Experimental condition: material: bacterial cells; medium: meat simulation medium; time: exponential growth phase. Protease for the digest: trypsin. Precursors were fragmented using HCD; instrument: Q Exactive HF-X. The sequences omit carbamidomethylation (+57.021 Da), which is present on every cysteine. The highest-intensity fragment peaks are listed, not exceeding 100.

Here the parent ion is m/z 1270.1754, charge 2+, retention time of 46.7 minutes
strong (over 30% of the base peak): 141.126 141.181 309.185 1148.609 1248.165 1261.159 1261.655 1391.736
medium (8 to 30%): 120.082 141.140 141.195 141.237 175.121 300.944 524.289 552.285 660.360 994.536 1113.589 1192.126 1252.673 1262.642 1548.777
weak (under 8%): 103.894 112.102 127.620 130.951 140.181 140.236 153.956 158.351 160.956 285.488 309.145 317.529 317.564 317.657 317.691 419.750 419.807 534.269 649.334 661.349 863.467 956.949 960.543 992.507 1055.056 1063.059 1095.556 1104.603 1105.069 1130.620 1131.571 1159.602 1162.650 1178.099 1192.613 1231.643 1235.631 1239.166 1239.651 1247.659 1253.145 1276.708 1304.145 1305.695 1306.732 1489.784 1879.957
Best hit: LAETHPTLTVVNDQFGRPTWTR (confidence 99%)
Modifications: none | Theoretical neutral mass: 2538.2979 Da | Precursor error: +15.1 ppm
Peak assignments: 120.082 [imm(F)], 175.121 [y1], 524.289 [a5], 534.269 [b5-18], 552.285 [b5], 649.334 [b6], 660.360 [y5], 863.467 [b8], 994.536 [y17^2+], 1063.059 [y18^2+], 1104.603 [y19-18^2+], 1105.069 [y19-17^2+], 1113.589 [y19^2+], 1130.620 [y9-18], 1131.571 [y9-17], 1148.609 [y9], 1162.650 [b11], 1178.099 [y20^2+], 1261.159 [precursor-18^2+], 1261.655 [precursor-17^2+], 1276.708 [b12], 1391.736 [b13], 1879.957 [b17]